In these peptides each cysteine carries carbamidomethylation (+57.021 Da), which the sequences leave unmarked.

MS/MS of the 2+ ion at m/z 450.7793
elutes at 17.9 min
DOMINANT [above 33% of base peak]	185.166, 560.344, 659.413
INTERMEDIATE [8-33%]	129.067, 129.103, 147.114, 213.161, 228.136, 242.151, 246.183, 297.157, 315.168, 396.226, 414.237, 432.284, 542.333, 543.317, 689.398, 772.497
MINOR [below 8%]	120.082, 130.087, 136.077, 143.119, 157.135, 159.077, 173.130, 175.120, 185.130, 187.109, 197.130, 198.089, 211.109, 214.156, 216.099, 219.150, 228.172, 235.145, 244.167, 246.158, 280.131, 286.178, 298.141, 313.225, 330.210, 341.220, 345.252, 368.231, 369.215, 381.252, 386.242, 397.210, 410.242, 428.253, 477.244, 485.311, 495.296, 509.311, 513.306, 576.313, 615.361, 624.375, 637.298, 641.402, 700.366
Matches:
1) GAIVQSVVK: 0.99
Intensity explained: 78%
Cleavages seen: 7 of 8
Protein match: 3-hydroxyacyl-[acyl-carrier-protein] dehydratase (fabZ, Q1Q2X5)
Position in protein: 119-127
Stretches of unproven order: G1-A2
Annotated peaks: y1 at 147.114, y2 at 246.183, y3 at 345.252, y4 at 432.284, y5 at 560.344, y6 at 659.413, y6++ at 330.210, y7 at 772.497, b2 at 129.067, b3 at 242.151, b4 at 341.220, y1-H2O at 129.103, y1-NH3 at 130.087, y2-H2O at 228.172, y5-H2O at 542.333, y5-NH3 at 543.317, y6-H2O at 641.402, a3 at 214.156, a4 at 313.225, internal-AI-CO at 157.135, internal-AI at 185.130, internal-IV-CO at 185.166, internal-SV at 187.109, internal-QS-H2O at 198.089, internal-IV at 213.161, internal-QS at 216.099, internal-VQ at 228.136, internal-SVV at 286.178, internal-VQS-H2O at 297.157, internal-VQS at 315.168, internal-VQSV at 414.237, internal-IVQS at 428.253

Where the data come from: Species of origin: Candidatus Kuenenia stuttgartensis. Recorded for this sample: run type: fraction series; strain: CSTR1; material: cell extract; extract: size exclusion fraction F17 (0.5 mL); fraction: F17. The peptides come from proteins digested with trypsin. Recorded with HCD fragmentation (instrument: Orbitrap Fusion).